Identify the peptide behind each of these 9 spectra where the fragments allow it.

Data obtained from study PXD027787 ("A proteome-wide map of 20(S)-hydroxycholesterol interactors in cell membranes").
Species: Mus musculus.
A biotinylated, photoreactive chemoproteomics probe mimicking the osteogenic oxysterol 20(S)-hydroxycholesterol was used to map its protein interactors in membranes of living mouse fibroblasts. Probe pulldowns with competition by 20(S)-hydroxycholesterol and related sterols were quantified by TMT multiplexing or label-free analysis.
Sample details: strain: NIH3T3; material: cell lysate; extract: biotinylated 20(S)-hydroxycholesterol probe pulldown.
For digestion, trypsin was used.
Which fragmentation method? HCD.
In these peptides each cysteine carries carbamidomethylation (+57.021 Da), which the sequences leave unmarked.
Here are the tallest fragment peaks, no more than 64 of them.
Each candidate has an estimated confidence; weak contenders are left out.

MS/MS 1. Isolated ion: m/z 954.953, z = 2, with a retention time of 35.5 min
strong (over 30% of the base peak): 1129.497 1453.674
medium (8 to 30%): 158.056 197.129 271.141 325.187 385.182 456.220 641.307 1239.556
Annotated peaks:
| m/z | ion |
|---|---|
| 158.056 | b1 |
| 197.129 | internal PV |
| 271.141 | b2 |
| 325.187 | internal PVQ |
| 385.182 | b3 |
| 456.220 | b4 |
| 641.307 | y5 |
| 1129.497 | y9 |
| 1239.556 | y10-H2O |
| 1453.674 | y12 |
First choice: [Carbamyl]-NLNAPVQPFEDPEHMK
Assignment confidence: 40%
Could also be: another sequence or form (60%)

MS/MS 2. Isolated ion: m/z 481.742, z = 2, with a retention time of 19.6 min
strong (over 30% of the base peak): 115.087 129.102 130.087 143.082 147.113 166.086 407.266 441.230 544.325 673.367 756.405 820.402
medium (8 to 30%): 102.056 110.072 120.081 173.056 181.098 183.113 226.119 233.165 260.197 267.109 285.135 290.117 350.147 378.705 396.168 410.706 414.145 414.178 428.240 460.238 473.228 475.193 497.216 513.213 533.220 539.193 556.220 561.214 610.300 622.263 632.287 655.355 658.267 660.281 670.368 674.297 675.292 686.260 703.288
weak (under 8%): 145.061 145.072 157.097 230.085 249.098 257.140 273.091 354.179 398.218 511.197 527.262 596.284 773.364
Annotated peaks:
| m/z | ion |
|---|---|
| 102.056 | Imm-E |
| 110.072 | Imm-H |
| 115.087 | a1 |
| 120.081 | Imm-F |
| 129.102 | y1-H2O |
| 130.087 | y1-NH3 |
| 143.082 | b1 |
| 147.113 | y1 |
| 226.119 | b2-CH4SO |
| 249.098 | internal EH-H2O |
| 257.140 | internal HF-CO |
| 260.197 | y2 |
| 267.109 | internal EH |
| 285.135 | internal HF |
| 290.117 | b2 |
| 378.705 | y6-CH4SO 2+ |
| 396.168 | internal EHF-H2O |
| 398.218 | internal HFI |
| 407.266 | y3 |
| 410.706 | y6 2+ |
| 414.145 | internal M[Oxidation]EH |
| 414.178 | internal EHF |
| 473.228 | precursor-NH3 2+ |
| 527.262 | internal EHFI |
| 544.325 | y4 |
| 556.220 | b4 |
| 561.214 | internal M[Oxidation]EHF |
| 655.355 | y5-H2O |
| 673.367 | y5 |
| 675.292 | a5 |
| 703.288 | b5 |
| 756.405 | y6-CH4SO |
| 820.402 | y6 |
First choice: [Carbamyl]-VM[Oxidation]EHFIK
Assignment confidence: 80%
Could also be: another sequence or form (20%)

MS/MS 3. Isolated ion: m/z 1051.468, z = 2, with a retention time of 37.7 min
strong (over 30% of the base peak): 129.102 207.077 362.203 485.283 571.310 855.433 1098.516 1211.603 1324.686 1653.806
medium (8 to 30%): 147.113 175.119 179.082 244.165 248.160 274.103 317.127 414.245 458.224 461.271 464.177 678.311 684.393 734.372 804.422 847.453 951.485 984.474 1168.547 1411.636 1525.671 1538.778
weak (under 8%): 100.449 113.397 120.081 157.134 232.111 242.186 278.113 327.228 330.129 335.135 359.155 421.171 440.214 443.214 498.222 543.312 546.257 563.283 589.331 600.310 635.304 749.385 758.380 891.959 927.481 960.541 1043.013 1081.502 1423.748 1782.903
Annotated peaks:
| m/z | ion |
|---|---|
| 120.081 | Imm-F |
| 129.102 | y1-H2O |
| 147.113 | y1 |
| 248.160 | y2 |
| 274.103 | internal SGE |
| 278.113 | b2 |
| 317.127 | b3-H2O |
| 335.135 | b3 |
| 362.203 | y3 |
| 461.271 | y4 |
| 464.177 | b4 |
| 589.331 | y5 |
| 804.422 | y7 |
| 951.485 | y8 |
| 1168.547 | y10 |
| 1411.636 | y12 |
| 1525.671 | y13 |
First choice: [Carbamyl]-FSGELNNEGCFSQQVNTK
Assignment confidence: 85%
Could also be: another sequence or form (15%)

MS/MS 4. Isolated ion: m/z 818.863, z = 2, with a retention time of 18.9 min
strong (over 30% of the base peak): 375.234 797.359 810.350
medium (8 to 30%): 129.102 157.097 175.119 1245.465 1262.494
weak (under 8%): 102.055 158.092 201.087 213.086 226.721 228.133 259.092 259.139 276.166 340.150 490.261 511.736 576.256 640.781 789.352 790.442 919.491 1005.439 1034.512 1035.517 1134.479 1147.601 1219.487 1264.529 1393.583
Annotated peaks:
| m/z | ion |
|---|---|
| 102.055 | Imm-E |
| 129.102 | a1 |
| 157.097 | b1 |
| 158.092 | y1-NH3 |
| 175.119 | y1 |
| 201.087 | internal AE |
| 228.133 | b2 |
| 259.092 | internal EE |
| 259.139 | y2-NH3 |
| 276.166 | y2 |
| 375.234 | y3 |
| 490.261 | y4 |
| 511.736 | y8 2+ |
| 576.256 | y9 2+ |
| 640.781 | y10 2+ |
| 810.350 | precursor-NH3 2+ |
| 1005.439 | y8-NH3 |
| 1134.479 | y9-NH3 |
| 1245.465 | b10-NH3 |
| 1262.494 | b10 |
First choice: [Carbamyl]-LAEEESCREDVTR
Assignment confidence: 90%

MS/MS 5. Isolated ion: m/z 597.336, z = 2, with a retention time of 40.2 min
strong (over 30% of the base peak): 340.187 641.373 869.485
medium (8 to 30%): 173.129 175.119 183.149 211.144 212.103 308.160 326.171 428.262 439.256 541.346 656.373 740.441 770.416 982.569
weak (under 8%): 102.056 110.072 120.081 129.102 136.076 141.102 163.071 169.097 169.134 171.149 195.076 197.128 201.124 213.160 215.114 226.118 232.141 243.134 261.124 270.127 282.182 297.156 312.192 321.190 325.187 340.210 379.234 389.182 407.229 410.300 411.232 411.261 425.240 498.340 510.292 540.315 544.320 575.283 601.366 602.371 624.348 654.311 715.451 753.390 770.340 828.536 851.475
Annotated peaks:
| m/z | ion |
|---|---|
| 102.056 | Imm-E |
| 169.134 | internal VP-CO |
| 175.119 | y1 |
| 183.149 | internal PL-CO |
| 197.128 | internal VP |
| 211.144 | internal PL |
| 212.103 | b2 |
| 215.114 | y2-NH3 |
| 226.118 | internal PQ |
| 232.141 | y2 |
| 243.134 | internal LE |
| 297.156 | internal PQA |
| 308.160 | internal EVP-H2O |
| 321.190 | y6 2+ |
| 325.187 | b3 |
| 326.171 | internal EVP |
| 340.187 | internal PLE |
| 439.256 | internal PLEV |
| 540.315 | y10 2+ |
| 544.320 | y5 |
| 624.348 | y6-NH3 |
| 641.373 | y6 |
| 740.441 | y7 |
| 851.475 | y8-H2O |
| 869.485 | y8 |
| 982.569 | y9 |
First choice: [Carbamyl]-APLEVPQALGR
Assignment confidence: 85%
Could also be: another sequence or form (15%)

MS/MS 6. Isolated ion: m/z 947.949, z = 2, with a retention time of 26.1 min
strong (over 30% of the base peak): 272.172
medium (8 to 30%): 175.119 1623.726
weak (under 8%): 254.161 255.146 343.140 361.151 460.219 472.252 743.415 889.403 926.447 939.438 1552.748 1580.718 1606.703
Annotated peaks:
| m/z | ion |
|---|---|
| 175.119 | y1 |
| 254.161 | y2-H2O |
| 255.146 | y2-NH3 |
| 272.172 | y2 |
| 361.151 | b3-H2O |
| 460.219 | b4-H2O |
| 472.252 | internal DTVR |
| 743.415 | y6 |
| 939.438 | precursor-NH3 2+ |
| 1606.703 | b16-NH3 |
| 1623.726 | b16 |
First choice: [Carbamyl]-FSTVAGESGSADTVRDPR
Assignment confidence: 40%
Could also be: another sequence or form (60%)

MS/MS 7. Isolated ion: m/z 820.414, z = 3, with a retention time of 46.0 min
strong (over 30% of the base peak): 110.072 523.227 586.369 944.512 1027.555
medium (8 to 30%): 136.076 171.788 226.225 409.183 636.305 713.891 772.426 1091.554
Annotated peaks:
| m/z | ion |
|---|---|
| 110.072 | Imm-H |
| 136.076 | Imm-Y |
| 409.183 | b3 |
| 523.227 | b4 |
| 586.369 | y5 |
| 636.305 | b5 |
| 772.426 | y7 |
| 944.512 | y9 |
| 1027.555 | y10-CH4SO |
| 1091.554 | y10 |
First choice: [Carbamyl]-DIHNIYGLYVHM[Oxidation]ATADGLIQR
Assignment confidence: 40%
Could also be: another sequence or form (60%)

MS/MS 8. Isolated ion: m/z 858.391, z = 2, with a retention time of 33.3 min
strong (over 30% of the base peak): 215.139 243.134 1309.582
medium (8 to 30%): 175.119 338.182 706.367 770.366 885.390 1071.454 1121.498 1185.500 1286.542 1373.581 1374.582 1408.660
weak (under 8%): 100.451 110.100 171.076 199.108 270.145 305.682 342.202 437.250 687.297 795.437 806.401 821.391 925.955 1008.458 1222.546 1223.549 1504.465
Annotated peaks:
| m/z | ion |
|---|---|
| 175.119 | y1 |
| 215.139 | a2 |
| 243.134 | b2 |
| 338.182 | y2 |
| 342.202 | b3 |
| 437.250 | y3 |
| 687.297 | y11 2+ |
| 706.367 | y5-CH4SO |
| 770.366 | y5 |
| 821.391 | y6-CH4SO |
| 885.390 | y6 |
| 1071.454 | y8 |
| 1121.498 | y9-CH4SO |
| 1185.500 | y9 |
| 1222.546 | y10-CH4SO |
| 1223.549 | y10-CH4SO M+1 |
| 1286.542 | y10 |
| 1309.582 | y11-CH4SO |
| 1373.581 | y11 |
| 1374.582 | y11 M+1 |
First choice: LEVSTNGEDWM[Oxidation]VYR selected as M+1
Assignment confidence: 95%

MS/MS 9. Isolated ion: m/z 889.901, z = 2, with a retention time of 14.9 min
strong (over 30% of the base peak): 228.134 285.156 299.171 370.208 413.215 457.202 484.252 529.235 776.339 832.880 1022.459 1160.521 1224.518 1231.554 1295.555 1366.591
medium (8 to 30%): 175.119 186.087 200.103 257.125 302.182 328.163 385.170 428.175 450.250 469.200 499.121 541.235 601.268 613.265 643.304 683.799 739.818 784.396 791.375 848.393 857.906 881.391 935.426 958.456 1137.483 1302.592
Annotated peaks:
| m/z | ion |
|---|---|
| 175.119 | y1 |
| 186.087 | internal GQ |
| 200.103 | internal QA |
| 228.134 | b2 |
| 257.125 | internal GQA |
| 285.156 | b3 |
| 299.171 | internal LGQ |
| 328.163 | internal GQAA |
| 370.208 | internal LGQA |
| 413.215 | b4 |
| 450.250 | y3 |
| 484.252 | b5 |
| 683.799 | y13 2+ |
| 776.339 | y15 2+ |
| 784.396 | y7-CH4SO |
| 791.375 | y6 |
| 832.880 | y16 2+ |
| 848.393 | y7 |
| 857.906 | precursor-CH4SO 2+ |
| 881.391 | precursor-NH3 2+ |
| 935.426 | y8 |
| 958.456 | y9-CH4SO |
| 1022.459 | y9 |
| 1137.483 | y10 |
| 1160.521 | y11-CH4SO |
| 1224.518 | y11 |
| 1231.554 | y12-CH4SO |
| 1295.555 | y12 |
| 1302.592 | y13-CH4SO |
| 1366.591 | y13 |
First choice: [Carbamyl]-ALGQAASDSSGPEDM[Oxidation]KR
Assignment confidence: 90%